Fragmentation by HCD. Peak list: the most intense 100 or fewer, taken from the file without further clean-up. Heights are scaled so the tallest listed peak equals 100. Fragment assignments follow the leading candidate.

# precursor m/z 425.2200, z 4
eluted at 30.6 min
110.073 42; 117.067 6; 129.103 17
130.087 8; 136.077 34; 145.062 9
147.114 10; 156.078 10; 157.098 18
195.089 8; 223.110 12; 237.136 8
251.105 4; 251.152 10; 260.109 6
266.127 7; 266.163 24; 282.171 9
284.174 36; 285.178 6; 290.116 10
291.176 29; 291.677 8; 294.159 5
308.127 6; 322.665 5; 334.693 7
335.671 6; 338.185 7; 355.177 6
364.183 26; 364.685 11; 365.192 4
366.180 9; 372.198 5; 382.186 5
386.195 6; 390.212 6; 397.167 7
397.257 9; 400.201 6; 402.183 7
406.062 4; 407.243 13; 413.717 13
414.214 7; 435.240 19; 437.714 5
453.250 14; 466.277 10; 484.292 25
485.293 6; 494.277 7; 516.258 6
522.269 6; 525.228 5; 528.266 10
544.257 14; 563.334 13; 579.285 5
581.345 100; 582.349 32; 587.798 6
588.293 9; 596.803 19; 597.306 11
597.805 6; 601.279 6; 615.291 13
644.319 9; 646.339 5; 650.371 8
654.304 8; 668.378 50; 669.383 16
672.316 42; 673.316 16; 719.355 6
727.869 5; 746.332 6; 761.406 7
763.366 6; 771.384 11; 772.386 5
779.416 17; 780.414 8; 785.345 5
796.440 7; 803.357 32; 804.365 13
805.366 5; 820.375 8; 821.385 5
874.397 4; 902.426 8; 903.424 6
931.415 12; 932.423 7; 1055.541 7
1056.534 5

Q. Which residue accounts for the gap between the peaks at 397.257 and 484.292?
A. gap=87.035; residue=serine (S); residue mass=87.032

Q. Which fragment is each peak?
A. {"147.114": "y1", "284.174": "y2", "397.257": "y3", "484.292": "y4", "581.345": "y5", "291.176": "y5++", "668.378": "y6", "334.693": "y6++", "796.440": "y7", "1055.541": "y10", "596.803": "y11++", "646.339": "y12++", "727.869": "y13++", "157.098": "b2", "771.384": "b8", "386.195": "b8++", "902.426": "b9", "130.087": "y1-NH3", "266.163": "y2-H2O", "466.277": "y4-H2O", "563.334": "y5-H2O", "282.171": "y5-H2O++", "650.371": "y6-H2O", "779.416": "y7-NH3", "390.212": "y7-NH3++", "587.798": "y11-H2O++", "588.293": "y11-NH3++", "719.355": "y13-NH3++", "129.103": "a2", "117.067": "internal-GS-CO", "145.062": "internal-GS", "195.089": "internal-HG", "223.110": "internal-SY-CO", "237.136": "internal-VH", "251.105": "internal-SY", "251.152": "internal-LH", "260.109": "internal-MQ", "266.127": "internal-HGA", "290.116": "internal-GSY-H2O", "294.159": "internal-VHG", "308.127": "internal-GSY", "338.185": "internal-SLH", "397.167": "internal-HGAM", "400.201": "internal-YVH", "435.240": "internal-PSLH", "110.073": "H immonium", "136.077": "Y immonium", "285.178": "y2 M+1", "291.677": "y5++ M+1", "485.293": "y4 M+1", "582.349": "y5 M+1", "597.306": "y11++ M+1", "597.805": "y11++ M+2", "669.383": "y6 M+1", "772.386": "b8 M+1", "780.414": "y7-NH3 M+1", "903.424": "b9 M+1"}

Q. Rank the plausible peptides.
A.
  VGSYVHGAMQSPSLHK (confidence 99%)

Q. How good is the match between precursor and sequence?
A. Theoretical m/z = 425.2162, thus error = +9.0 ppm.

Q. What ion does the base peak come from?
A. Peak m/z 581.345 -> y5: the last 5 residues (PSLHK), charge 1+.

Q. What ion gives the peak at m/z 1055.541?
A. Peak at m/z 1055.541, assigned y10: the last 10 residues (GAMQSPSLHK), charge 1+.

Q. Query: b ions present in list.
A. b2, b8 and b9.